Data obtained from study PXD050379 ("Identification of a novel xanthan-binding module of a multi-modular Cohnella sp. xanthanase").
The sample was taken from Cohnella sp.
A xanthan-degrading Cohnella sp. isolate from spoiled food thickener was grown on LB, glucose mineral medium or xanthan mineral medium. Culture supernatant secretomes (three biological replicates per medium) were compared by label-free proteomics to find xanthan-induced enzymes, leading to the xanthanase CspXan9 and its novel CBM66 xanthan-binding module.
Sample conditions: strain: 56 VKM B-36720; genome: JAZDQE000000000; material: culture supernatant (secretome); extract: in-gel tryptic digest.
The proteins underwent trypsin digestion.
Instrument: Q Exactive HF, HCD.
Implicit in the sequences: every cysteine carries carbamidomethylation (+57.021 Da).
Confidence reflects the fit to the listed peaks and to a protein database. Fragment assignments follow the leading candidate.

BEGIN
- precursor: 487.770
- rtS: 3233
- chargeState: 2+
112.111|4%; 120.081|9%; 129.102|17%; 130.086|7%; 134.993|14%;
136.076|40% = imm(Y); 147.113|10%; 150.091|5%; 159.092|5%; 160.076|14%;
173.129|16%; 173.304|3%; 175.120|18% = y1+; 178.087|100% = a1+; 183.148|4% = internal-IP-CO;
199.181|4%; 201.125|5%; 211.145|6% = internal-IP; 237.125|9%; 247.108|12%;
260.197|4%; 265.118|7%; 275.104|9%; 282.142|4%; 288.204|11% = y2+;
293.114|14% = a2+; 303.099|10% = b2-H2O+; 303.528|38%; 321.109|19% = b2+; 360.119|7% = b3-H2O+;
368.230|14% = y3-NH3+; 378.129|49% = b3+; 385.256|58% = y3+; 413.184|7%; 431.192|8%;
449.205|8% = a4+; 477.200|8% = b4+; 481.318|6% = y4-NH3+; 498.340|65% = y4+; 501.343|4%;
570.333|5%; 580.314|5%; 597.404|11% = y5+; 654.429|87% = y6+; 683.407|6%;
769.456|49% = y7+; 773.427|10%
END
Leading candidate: (ac)-YDGVIPLR
Probability: 0.90
Calculated monoisotopic mass: 973.5233 Da; Explained intensity: 71%; Backbone bonds with an ion: 7 of 7; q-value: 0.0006; Stretches of unproven order: none